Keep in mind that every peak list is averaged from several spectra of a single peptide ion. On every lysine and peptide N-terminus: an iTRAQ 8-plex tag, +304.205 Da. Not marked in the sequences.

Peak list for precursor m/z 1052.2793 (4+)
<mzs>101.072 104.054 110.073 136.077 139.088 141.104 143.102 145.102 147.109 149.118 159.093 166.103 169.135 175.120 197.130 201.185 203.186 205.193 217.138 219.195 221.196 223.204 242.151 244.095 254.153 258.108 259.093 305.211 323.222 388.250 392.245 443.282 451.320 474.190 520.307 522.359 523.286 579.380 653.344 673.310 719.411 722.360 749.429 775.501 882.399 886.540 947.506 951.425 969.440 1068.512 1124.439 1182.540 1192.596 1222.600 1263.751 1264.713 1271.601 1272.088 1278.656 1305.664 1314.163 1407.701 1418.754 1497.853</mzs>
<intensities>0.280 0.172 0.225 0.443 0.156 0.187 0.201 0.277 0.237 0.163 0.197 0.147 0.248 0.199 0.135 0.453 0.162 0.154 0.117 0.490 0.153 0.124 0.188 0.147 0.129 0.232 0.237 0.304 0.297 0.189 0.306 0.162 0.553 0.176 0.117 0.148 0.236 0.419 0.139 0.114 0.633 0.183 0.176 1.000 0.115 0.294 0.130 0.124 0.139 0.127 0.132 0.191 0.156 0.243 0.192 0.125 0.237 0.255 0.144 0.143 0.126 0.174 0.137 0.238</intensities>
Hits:
#1 SMPVPMMNIIN(+0.98)GGEHADNNVDIQEFMIQPVGAK, tentative
#2 SMPVPMMNIINGGEHADN(+0.98)NVDIQEFMIQPVGAK, doubtful
#3 SMPVPMMNIINGGEHADNN(+0.98)VDIQEFMIQPVGAK, doubtful
Species: Escherichia coli
Matched peaks (first sequence): Imm-Q 101.072 | Imm-M 104.054 | Imm-H 110.073 | int GGE 244.095 | int PVG 254.153 | cleaved tag 305.211 | y5^2 388.250 | b1 392.245 | y1 451.320 | int PMMN 474.190 | y2 522.359 | b2 523.286 | y3 579.380 | b4 719.411 | y5 775.501 | y6-NH3 886.540 | b6 947.506 | b8 1192.596 | b21^2 1271.601 | b21^2+i 1272.088 | b9 1305.664 | b10 1418.754

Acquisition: Organism(s): Escherichia coli. Fragment ions were generated by HCD.